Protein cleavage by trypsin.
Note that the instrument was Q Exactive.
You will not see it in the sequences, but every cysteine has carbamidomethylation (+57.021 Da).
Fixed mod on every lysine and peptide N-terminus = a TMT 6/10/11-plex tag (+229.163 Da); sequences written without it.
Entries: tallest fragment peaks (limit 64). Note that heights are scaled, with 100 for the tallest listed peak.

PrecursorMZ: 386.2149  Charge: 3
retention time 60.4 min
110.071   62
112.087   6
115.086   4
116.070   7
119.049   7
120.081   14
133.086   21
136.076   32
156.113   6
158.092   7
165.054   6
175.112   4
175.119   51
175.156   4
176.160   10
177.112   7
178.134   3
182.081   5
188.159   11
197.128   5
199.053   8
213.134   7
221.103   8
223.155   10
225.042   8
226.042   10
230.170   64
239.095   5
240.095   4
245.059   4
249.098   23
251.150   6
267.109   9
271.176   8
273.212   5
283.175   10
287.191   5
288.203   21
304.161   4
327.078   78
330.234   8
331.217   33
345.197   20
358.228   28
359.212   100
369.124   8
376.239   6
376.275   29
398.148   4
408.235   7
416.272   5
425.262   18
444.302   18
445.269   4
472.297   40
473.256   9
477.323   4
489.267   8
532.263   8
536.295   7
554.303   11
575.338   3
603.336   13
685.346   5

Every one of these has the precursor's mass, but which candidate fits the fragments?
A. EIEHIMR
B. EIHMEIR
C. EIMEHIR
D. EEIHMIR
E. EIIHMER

Answer C: EIMEHIR.

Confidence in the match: 99%
Peaks accounted for: 110.071 -> imm(H); 112.087 -> imm(R-NH3); 158.092 -> y1-NH3; 175.119 -> y1; 213.134 -> y3^2+; 223.155 -> HI-CO internal; 230.170 -> intact tag; 249.098 -> EH-H2O internal; 251.150 -> HI internal; 267.109 -> EH internal; 271.176 -> y2-NH3; 288.203 -> y2; 331.217 -> a1; 359.212 -> b1; 398.148 -> MEH internal; 408.235 -> y3-NH3; 425.262 -> y3; 444.302 -> a2; 472.297 -> b2; 536.295 -> y4-H2O; 554.303 -> y4; 575.338 -> a3; 603.336 -> b3; 685.346 -> y5